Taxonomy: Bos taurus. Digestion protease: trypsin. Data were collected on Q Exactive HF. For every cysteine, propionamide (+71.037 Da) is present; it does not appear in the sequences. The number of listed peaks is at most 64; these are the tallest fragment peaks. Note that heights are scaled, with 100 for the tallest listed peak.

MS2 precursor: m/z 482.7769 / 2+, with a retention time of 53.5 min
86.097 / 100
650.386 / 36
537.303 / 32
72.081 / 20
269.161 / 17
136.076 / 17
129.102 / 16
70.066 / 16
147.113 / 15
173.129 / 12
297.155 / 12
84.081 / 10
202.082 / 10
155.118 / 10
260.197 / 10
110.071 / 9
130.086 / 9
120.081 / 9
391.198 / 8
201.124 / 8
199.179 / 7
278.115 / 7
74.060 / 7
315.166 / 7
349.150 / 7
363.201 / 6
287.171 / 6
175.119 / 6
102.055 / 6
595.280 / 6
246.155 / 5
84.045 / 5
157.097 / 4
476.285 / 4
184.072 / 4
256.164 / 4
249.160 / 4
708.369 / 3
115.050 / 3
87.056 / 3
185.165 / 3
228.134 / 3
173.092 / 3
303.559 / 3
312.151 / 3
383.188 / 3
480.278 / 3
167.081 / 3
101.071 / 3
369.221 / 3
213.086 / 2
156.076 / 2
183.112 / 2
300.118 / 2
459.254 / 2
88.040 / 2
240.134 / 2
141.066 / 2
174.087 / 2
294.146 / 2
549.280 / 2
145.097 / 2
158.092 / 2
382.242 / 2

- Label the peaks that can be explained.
  - 147.11: y1
- 260.20: y2
- 480.28: y4
- 537.30: y5
- 650.39: y6
- 382.24: y7^2+
- 115.05: b2
- 202.08: b3
- 315.17: b4
- 129.10: y1-H2O
- 130.09: y1-NH3
- 184.07: b3-H2O
- 297.16: b4-H2O
- 87.06: a2
- 174.09: a3
- 287.17: a4
- 173.13: internal-SI-CO
- 183.11: internal-SI-H2O
- 201.12: internal-SI
- 228.13: internal-LGG
- 278.12: internal-GGY
- 391.20: internal-LGGY
- 84.08: Imm-K-NH3
- 86.10: Imm-L/I
- 136.08: Imm-Y

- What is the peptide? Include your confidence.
  GGSILGGYLK
Confidence: 0.99

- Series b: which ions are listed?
  b2, b3 and b4.